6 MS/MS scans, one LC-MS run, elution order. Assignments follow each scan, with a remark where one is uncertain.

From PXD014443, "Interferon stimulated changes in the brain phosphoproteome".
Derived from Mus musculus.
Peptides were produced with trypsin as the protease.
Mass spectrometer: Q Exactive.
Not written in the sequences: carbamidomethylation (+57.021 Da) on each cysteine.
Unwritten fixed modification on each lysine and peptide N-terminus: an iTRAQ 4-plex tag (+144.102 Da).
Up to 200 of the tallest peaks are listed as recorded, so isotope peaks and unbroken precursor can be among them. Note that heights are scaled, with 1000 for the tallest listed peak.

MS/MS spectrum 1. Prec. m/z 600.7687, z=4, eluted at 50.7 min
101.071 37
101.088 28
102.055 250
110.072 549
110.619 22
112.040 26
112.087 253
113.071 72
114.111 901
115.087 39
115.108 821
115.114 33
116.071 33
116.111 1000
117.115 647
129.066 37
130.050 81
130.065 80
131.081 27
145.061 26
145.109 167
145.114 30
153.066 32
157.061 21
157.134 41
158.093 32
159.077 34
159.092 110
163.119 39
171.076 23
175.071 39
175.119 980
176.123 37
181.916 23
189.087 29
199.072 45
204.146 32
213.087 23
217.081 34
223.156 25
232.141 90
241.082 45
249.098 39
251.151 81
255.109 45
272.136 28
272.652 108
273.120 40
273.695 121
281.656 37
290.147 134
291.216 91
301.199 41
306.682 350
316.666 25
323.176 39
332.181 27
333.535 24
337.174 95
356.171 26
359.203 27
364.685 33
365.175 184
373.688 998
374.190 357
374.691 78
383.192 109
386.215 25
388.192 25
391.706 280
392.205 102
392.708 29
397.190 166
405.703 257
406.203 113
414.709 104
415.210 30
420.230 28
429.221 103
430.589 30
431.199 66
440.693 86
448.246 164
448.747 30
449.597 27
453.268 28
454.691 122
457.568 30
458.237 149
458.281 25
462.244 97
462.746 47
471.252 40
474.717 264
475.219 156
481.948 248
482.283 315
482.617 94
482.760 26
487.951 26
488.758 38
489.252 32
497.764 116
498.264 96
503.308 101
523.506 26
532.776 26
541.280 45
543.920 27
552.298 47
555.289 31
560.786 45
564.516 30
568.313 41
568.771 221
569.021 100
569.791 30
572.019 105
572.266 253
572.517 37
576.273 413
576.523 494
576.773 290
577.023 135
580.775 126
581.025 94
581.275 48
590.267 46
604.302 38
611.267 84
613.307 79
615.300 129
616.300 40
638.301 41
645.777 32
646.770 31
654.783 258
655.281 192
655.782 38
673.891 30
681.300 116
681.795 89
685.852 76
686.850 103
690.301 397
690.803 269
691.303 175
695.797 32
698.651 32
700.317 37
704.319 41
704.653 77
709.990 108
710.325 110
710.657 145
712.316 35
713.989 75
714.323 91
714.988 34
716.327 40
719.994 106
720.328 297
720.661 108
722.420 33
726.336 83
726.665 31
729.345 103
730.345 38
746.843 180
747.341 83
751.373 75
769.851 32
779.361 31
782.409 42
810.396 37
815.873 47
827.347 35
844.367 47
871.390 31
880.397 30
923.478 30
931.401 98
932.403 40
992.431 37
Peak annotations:
mz,ion
175.119,y1 +R
290.147,y2 +D
316.666,y4^2 +WR
373.688,y5^2 +N
431.199,y6^2 +D
474.717,y7^2 +S
611.267,y10^2 +GSE
654.783,y11^2 +S
690.301,y12^2 +A
746.843,y13^2 +L
543.920,y14^3 +H
232.141,b1 +S
454.691,b6^2
590.267,b9^2 +LAS
158.093,y1-NH3
272.136,y2-H2O
273.120,y2-NH3
429.221,y3-NH3
615.300,y4-NH3
729.345,y5-NH3
364.685,y5-H2O^2
365.175,y5-NH3^2
844.367,y6-NH3
931.401,y7-NH3
645.777,y11-H2O^2
681.300,y12-H2O^2
388.192,b3-H3PO4
272.652,b4-H3PO4^2
337.174,b5-H3PO4^2
810.396,b6-H3PO4
405.703,b6-H3PO4^2
923.478,b7-H3PO4
462.244,b7-H3PO4^2
497.764,b8-H3PO4^2
541.280,b9-H3PO4^2
569.791,b10-H3PO4^2
613.307,b11-H3PO4^2
204.146,a1
576.273,prec-H3PO4^4
131.081,int. AS-CO
145.061,int. SG
159.077,int. AS
189.087,int. SE-CO
199.072,int. SE-H2O
217.081,int. SE
223.156,int. HL-CO
251.151,int. HL
102.055,imm. E
110.072,imm. H
112.087,imm. R-NH3
159.092,imm. W
145.109,tag ion
114.111,reporter ion
115.108,reporter ion
115.114,reporter ion
116.111,reporter ion
117.115,reporter ion
176.123,y1 iso1
374.190,y5^2 iso1
374.691,y5^2 iso2
406.203,b6-H3PO4^2 iso1
462.746,b7-H3PO4^2 iso1
475.219,y7^2 iso1
498.264,b8-H3PO4^2 iso1
576.523,prec-H3PO4^4 iso1
576.773,prec-H3PO4^4 iso2
577.023,prec-H3PO4^4 iso3
616.300,y4-NH3 iso1
655.281,y11^2 iso1
655.782,y11^2 iso2
690.803,y12^2 iso1
691.303,y12^2 iso2
730.345,y5-NH3 iso1
747.341,y13^2 iso1
932.403,y7-NH3 iso1
Peptide candidates:
- SS[Phospho]SREHLASGSESDNWRDR (low)
- SSS[Phospho]REHLASGSESDNWRDR (very low)
- S[Phospho]SSREHLASGSESDNWRDR (very low)
Too few site-determining ions to place the modification firmly.

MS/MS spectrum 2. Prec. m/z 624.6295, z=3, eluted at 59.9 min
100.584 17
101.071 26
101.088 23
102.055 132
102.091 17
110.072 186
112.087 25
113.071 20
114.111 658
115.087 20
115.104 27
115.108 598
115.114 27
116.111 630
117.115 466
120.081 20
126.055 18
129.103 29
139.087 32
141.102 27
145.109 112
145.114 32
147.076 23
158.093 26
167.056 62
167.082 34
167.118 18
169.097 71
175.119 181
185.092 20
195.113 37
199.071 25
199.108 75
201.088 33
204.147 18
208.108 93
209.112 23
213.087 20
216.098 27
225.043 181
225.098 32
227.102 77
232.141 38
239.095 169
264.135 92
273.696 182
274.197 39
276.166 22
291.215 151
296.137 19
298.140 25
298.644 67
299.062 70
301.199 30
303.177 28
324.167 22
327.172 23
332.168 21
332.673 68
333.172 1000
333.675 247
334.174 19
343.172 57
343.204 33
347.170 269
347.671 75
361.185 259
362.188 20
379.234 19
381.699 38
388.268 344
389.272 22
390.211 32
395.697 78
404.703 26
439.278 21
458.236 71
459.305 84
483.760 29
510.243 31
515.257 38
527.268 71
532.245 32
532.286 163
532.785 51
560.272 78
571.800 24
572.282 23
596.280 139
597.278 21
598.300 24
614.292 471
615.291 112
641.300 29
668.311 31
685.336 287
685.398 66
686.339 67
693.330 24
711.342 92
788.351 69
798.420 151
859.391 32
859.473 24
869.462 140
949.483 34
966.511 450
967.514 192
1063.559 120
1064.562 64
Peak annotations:
mz,ion
175.119,y1 +R
303.177,y2 +Q
390.211,y3 +S
527.268,y4 +H
264.135,y4^2
685.336,y6 +AS
343.172,y6^2
798.420,y7 +I
869.462,y8 +A
966.511,y9 +P
483.760,y9^2
1063.559,y10 +P
532.286,y10^2
232.141,b1 +S
361.185,b2 +E
458.236,b3 +P
158.093,y1-NH3
510.243,y4-NH3
298.644,y5-H2O^2
668.311,y6-NH3
949.483,y9-NH3
571.800,y11-H2O^2
711.342,b6-H3PO4
204.147,a1
141.102,int. PA-CO
167.082,int. PS-H2O
167.118,int. PP-CO
169.097,int. PA
185.092,int. PS
195.113,int. PP
199.108,int. EP-CO
216.098,int. SQ
225.098,int. SH
227.102,int. EP
296.137,int. ASH
379.234,int. PPAI
101.071,imm. Q
102.055,imm. E
110.072,imm. H
112.087,imm. R-NH3
145.109,tag ion
114.111,reporter ion
115.104,reporter ion
115.108,reporter ion
115.114,reporter ion
116.111,reporter ion
117.115,reporter ion
362.188,b2 iso1
532.785,y10^2 iso1
686.339,y6 iso1
967.514,y9 iso1
1064.562,y10 iso1
Peptide candidates:
- SEPSS[Phospho]PPPAIASHSQR (fairly high)
- SEPS[Phospho]SPPPAIASHSQR (very low)
Too few site-determining ions to place the modification firmly.

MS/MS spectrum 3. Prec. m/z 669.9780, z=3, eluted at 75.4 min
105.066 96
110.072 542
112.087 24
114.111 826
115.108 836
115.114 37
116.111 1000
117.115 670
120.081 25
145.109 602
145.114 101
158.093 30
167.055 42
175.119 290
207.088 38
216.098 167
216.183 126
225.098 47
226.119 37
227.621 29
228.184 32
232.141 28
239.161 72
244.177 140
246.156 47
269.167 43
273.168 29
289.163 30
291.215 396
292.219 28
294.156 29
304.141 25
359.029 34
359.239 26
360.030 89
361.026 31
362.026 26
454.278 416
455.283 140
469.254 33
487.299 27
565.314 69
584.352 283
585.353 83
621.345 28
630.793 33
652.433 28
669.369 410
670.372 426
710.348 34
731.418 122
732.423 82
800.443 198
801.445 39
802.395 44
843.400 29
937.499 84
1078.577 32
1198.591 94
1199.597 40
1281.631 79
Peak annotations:
mz,ion
175.119,y1 +R
246.156,y2 +A
359.239,y3 +L
487.299,y4 +Q
584.352,y5 +P
731.418,y6 +F
244.177,b1 +V
565.314,b4 +PSH
158.093,y1-NH3
800.443,y7-H3PO4
937.499,y8-H3PO4
469.254,y8-H3PO4^2
1198.591,y11-H3PO4
216.183,a1
207.088,int. SH-H2O
225.098,int. SH
226.119,int. PQ
110.072,imm. H
112.087,imm. R-NH3
120.081,imm. F
145.109,tag ion
114.111,reporter ion
115.108,reporter ion
115.114,reporter ion
116.111,reporter ion
117.115,reporter ion
585.353,y5 iso1
732.423,y6 iso1
801.445,y7-H3PO4 iso1
1199.597,y11-H3PO4 iso1
Peptide candidates:
- VPSHM[Oxidation]SSSHS[Phospho]FPQLAR (high)

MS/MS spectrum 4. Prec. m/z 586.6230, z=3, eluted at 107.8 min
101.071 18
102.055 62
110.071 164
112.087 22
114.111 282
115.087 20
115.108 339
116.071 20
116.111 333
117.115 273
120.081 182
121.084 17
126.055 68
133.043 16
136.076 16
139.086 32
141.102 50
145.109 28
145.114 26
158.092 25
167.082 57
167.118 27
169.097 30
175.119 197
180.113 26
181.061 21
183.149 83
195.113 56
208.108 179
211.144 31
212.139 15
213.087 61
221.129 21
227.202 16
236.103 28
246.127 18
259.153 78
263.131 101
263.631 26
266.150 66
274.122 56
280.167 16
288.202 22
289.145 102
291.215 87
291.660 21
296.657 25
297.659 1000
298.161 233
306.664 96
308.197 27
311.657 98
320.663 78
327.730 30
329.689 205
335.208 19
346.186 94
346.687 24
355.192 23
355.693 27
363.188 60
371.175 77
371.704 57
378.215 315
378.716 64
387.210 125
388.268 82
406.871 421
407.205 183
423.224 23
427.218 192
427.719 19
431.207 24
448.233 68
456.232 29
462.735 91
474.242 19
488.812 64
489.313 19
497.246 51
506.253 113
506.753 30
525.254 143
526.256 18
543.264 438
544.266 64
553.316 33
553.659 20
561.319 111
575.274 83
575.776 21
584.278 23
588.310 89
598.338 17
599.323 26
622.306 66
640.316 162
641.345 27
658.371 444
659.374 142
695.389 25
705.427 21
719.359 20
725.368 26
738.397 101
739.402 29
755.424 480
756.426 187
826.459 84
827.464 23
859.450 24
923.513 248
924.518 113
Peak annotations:
mz,ion
175.119,y1 +R
288.202,y2 +L
448.233,y3 +C
561.319,y4 +L
658.371,y5 +P
329.689,y5^2
755.424,y6 +P
378.215,y6^2
826.459,y7 +A
923.513,y8 +P
259.153,b1 +N
387.210,b2 +Q
474.242,b3 +S
158.092,y1-NH3
431.207,y3-NH3
641.345,y5-NH3
738.397,y6-NH3
456.232,b3-H2O
543.264,b4-H3PO4
640.316,b5-H3PO4
266.150,int. PPA
308.197,int. PPL
371.175,int. PLC
101.071,imm. Q
112.087,imm. R-NH3
133.043,imm. C(cam)
145.109,tag ion
114.111,reporter ion
115.108,reporter ion
116.111,reporter ion
117.115,reporter ion
378.716,y6^2 iso1
544.266,b4-H3PO4 iso1
659.374,y5 iso1
739.402,y6-NH3 iso1
756.426,y6 iso1
827.464,y7 iso1
924.518,y8 iso1
Peptide candidates:
- NQSS[Phospho]PPPAPPLCLR (fairly high)

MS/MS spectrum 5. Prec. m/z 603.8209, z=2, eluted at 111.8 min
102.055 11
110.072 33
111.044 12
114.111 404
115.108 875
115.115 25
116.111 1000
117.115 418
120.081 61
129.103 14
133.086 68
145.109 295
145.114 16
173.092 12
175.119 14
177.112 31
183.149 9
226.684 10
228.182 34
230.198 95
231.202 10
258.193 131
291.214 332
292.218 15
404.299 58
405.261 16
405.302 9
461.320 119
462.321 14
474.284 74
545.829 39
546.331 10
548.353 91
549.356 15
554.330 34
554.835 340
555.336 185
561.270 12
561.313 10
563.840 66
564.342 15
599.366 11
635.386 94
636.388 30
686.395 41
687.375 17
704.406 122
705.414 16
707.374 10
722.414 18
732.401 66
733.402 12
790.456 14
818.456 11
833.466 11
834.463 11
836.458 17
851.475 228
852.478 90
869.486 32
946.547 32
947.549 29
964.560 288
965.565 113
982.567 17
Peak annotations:
mz,ion
291.214,y1 +K
404.299,y2 +L
461.320,y3 +G
548.353,y4 +S
635.386,y5 +S
258.193,b1 +L
405.261,b2 +F
704.406,y6-H3PO4
851.475,y7-H3PO4
474.284,b3-H3PO4
561.313,b4-H3PO4
818.456,b7-H3PO4
230.198,a1
554.835,prec-H3PO4^2
120.081,imm. F
145.109,tag ion
114.111,reporter ion
115.108,reporter ion
115.115,reporter ion
116.111,reporter ion
117.115,reporter ion
231.202,a1 iso1
292.218,y1 iso1
405.302,y2 iso1
462.321,y3 iso1
549.356,y4 iso1
555.336,prec-H3PO4^2 iso1
636.388,y5 iso1
705.414,y6-H3PO4 iso1
852.478,y7-H3PO4 iso1
Peptide candidates:
- LFS[Phospho]SSGLK (high)

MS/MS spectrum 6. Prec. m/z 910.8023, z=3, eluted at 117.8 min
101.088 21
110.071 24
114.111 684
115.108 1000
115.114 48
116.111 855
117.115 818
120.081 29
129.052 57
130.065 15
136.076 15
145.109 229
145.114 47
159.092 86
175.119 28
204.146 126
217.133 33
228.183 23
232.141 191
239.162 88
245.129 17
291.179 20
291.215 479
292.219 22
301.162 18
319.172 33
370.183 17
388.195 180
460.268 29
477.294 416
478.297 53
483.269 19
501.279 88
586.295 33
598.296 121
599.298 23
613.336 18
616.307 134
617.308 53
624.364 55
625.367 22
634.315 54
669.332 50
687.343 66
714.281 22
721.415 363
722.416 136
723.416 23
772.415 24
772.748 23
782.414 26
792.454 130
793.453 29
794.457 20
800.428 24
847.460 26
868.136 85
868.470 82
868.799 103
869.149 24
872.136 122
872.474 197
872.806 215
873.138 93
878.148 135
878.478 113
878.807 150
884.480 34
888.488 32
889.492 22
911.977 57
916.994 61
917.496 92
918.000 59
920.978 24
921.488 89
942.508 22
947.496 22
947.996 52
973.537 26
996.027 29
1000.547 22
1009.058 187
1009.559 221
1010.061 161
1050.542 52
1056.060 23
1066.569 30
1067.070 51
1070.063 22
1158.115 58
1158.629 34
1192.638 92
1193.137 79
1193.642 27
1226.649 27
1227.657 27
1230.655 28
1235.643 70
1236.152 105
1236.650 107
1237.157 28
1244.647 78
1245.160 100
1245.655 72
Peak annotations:
mz,ion
291.215,y1 +K
477.294,y2 +W
624.364,y3 +F
721.415,y4 +P
792.454,y5 +A
921.488,y6 +E
1050.542,y7 +E
888.488,y12^2
916.994,y13^2 +G
973.537,y14^2 +L
1009.058,y15^2 +A
1066.569,y16^2 +D
232.141,b1 +S
319.172,b2 +S
714.281,b5 +S[Phospho]LD
460.268,y2-NH3
1000.547,y15-NH3^2
301.162,b2-H2O
388.195,b3-H3PO4
501.279,b4-H3PO4
616.307,b5-H3PO4
687.343,b6-H3PO4
800.428,b7-H3PO4
920.978,b15-H3PO4^2
204.146,a1
291.179,a2
878.148,prec-H3PO4^3
217.133,int. PF-CO
245.129,int. PF
120.081,imm. F
159.092,imm. W
145.109,tag ion
114.111,reporter ion
115.108,reporter ion
115.114,reporter ion
116.111,reporter ion
117.115,reporter ion
292.219,y1 iso1
478.297,y2 iso1
617.308,b5-H3PO4 iso1
625.367,y3 iso1
722.416,y4 iso1
723.416,y4 iso2
793.453,y5 iso1
794.457,y5 iso2
878.478,prec-H3PO4^3 iso1
878.807,prec-H3PO4^3 iso2
917.496,y13^2 iso1
918.000,y13^2 iso2
1009.559,y15^2 iso1
1010.061,y15^2 iso2
1067.070,y16^2 iso1
Peptide candidates:
- SSS[Phospho]LDALGPARKEEEAPFWK (fairly high)